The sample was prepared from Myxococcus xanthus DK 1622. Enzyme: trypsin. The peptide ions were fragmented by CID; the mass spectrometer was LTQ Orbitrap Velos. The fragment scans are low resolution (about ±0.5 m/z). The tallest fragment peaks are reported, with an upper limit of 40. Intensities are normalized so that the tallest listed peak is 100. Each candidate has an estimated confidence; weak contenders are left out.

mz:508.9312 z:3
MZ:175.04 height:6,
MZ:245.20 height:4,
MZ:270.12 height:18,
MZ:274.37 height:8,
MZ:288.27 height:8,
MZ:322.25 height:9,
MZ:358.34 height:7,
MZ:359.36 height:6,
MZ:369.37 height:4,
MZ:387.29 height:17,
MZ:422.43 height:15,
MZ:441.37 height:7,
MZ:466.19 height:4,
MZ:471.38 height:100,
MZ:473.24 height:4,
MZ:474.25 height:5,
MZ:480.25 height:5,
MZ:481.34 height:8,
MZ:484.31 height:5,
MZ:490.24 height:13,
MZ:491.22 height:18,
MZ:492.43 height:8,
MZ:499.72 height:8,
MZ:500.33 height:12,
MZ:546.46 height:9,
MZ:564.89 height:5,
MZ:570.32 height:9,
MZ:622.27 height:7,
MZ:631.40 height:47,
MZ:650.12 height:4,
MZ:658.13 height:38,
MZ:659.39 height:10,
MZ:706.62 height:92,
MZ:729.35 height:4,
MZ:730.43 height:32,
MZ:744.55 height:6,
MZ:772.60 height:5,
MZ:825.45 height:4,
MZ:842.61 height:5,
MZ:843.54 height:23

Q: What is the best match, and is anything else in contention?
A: IPADALFNIEHER [confident]

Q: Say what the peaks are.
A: 471.38 y12^3+, 706.62 y12^2+, 658.13 y11^2+, 570.32 y4, 622.27 y10^2+, 441.37 y3, 175.04 y1, 842.61 b8, 564.89 y9^2+, 825.45 b8-17

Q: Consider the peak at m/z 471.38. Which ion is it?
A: What appears at m/z 471.38 is y12^3+, namely the last 12 residues (PADALFNIEHER), charge 3+.